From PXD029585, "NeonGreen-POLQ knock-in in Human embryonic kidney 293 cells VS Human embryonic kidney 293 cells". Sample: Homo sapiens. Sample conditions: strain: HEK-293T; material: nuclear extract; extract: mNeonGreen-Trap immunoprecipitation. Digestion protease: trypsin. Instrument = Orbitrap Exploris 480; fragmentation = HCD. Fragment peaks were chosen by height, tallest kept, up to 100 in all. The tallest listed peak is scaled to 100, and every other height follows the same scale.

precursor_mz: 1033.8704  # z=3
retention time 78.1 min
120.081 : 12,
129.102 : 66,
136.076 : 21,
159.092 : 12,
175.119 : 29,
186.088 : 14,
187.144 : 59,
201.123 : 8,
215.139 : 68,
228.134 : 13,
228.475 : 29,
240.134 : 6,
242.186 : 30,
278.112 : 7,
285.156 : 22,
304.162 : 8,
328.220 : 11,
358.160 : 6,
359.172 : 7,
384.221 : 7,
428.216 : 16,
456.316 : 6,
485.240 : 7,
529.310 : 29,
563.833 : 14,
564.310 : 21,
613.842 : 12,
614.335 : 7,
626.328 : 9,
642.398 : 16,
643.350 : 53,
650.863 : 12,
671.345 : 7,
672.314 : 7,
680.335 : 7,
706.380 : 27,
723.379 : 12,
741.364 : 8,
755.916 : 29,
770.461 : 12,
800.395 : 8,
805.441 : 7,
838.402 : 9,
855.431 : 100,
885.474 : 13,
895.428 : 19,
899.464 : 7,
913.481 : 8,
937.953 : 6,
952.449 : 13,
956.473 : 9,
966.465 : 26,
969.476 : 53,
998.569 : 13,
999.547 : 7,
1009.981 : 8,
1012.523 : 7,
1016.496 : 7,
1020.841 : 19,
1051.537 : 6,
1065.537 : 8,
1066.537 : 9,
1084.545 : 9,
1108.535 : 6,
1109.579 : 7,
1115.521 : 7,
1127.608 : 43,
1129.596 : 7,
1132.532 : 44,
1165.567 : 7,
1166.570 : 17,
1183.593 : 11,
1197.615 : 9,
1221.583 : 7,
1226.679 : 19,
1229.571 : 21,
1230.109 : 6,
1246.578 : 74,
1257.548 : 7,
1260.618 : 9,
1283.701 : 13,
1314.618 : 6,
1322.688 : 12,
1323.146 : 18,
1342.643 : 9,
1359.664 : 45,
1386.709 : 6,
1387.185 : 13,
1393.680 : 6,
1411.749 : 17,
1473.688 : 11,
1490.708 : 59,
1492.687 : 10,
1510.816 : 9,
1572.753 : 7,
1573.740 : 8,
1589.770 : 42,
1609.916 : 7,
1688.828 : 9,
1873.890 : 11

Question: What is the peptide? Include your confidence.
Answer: TIIKWQDLEVGQVVMLNYNPDNPKER (prob. 99%)

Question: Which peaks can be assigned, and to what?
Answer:
m/z 855.431: y7
m/z 1246.578: y10
m/z 215.139: b2
m/z 1490.708: y12
m/z 187.144: a2
m/z 643.350: y5
m/z 969.476: y8
m/z 1359.664: y11
m/z 1132.532: y9
m/z 1127.608: b9
m/z 1589.770: y13
m/z 242.186: int(IK)
m/z 529.310: y4
m/z 175.119: y1
m/z 755.916: b13++
m/z 706.380: b12++
m/z 285.156: int(VGQ)
m/z 1229.571: y10-NH3
m/z 136.076: immonium Y
m/z 564.310: b9++
m/z 1226.679: b10
m/z 1411.749: b12
m/z 642.398: b5
m/z 428.216: y7++
m/z 186.088: int(GQ)
m/z 952.449: y8-NH3
m/z 885.474: b7
m/z 228.134: int(QV)
m/z 998.569: b8
m/z 1283.701: b11
m/z 159.092: immonium W
m/z 613.842: b10++
m/z 770.461: b6
m/z 1473.688: y12-NH3
m/z 1873.890: y16
m/z 328.220: b3
m/z 1342.643: y11-NH3
m/z 838.402: y7-NH3
m/z 1510.816: b13
m/z 1688.828: y14
m/z 626.328: y5-NH3
m/z 741.364: y6-NH3
m/z 304.162: y2
m/z 680.335: y11++
m/z 1115.521: y9-NH3
m/z 384.221: int(VGQV)
m/z 1165.567: y20++
m/z 359.172: int(MLN)
m/z 278.112: int(NY)
m/z 1109.579: b9-H2O
m/z 805.441: b14++
m/z 1572.753: y13-NH3
m/z 1609.916: b14
m/z 485.240: y8++
m/z 456.316: b4
m/z 1051.537: y18++
m/z 358.160: int(DLE)
m/z 1386.709: y23++